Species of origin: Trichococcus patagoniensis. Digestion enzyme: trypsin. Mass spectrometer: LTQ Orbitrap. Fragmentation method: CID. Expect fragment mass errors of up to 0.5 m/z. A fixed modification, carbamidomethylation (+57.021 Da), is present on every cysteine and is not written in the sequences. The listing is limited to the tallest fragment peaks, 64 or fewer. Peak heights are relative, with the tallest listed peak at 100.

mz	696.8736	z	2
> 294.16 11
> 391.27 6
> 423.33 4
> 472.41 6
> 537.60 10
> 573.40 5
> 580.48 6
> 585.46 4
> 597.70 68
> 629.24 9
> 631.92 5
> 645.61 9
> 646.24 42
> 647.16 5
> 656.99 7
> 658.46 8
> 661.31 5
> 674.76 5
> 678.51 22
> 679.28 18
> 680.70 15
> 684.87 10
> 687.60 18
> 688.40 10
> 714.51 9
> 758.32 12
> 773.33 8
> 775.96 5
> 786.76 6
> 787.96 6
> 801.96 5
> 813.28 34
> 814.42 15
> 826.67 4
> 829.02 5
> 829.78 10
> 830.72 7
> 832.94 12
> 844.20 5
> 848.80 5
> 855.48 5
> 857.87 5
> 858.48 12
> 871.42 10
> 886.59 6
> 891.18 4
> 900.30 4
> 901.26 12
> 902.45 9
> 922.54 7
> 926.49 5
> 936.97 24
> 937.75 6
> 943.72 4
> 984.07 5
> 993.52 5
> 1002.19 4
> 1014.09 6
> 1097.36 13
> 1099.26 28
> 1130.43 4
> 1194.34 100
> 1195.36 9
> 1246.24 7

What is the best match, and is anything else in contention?
TPPGNIVFTGDFK
Est. probability: 0.90
Next best: none in contention

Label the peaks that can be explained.
294.16  y2
813.28  y7
926.49  y8
1097.36  y10
1194.34  y11
597.70  y11^2+
646.24  y12^2+
1099.26  b11
661.31  b7-H2O
687.60  parent-H2O^2+
814.42  y7 isotope
1195.36  y11 isotope